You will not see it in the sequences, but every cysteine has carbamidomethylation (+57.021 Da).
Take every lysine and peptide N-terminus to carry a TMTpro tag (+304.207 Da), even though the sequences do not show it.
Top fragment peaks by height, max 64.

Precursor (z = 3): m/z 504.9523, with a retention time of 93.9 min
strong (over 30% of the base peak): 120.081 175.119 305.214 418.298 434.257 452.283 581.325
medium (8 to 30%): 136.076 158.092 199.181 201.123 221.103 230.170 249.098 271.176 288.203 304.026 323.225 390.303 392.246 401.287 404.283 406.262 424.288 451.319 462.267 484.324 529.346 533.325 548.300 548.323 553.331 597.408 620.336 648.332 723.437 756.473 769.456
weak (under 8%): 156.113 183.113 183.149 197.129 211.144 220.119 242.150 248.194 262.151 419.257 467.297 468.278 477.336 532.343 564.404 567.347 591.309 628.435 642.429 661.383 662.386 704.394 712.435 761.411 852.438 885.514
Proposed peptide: FEVGDIM(ox)LIR (0.99)
Modifications: oxidation on M7
Elemental formula: C62[13C]7H114N14[15N]2O19S
Precursor mass error: +0.5 ppm
Matched intensity: 43%
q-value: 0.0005
Protein's organism: Rattus norvegicus
Observed mass: 1511.835 Da
What each peak is: {"120.081": "Imm-F", "158.092": "y_1-NH3", "175.119": "y_1", "271.176": "y_2-NH3", "288.203": "y_2", "305.214": "intact tag", "401.287": "y_3", "424.288": "a_1", "452.283": "b_1", "484.324": "y_4-CH4SO", "548.323": "y_4", "553.331": "a_2", "581.325": "b_2", "597.408": "y_5-CH4SO", "662.386": "b_3-H2O", "712.435": "y_6-CH4SO", "769.456": "y_7-CH4SO", "852.438": "b_5"}

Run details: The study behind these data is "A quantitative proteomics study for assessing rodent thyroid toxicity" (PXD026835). Material from Rattus norvegicus was analysed. The sample: strain: Wistar (RjHan:WI), male; material: liver; fraction: 1. Peptides were generated by digestion with trypsin. MS/MS on Q Exactive HF, fragmentation by HCD.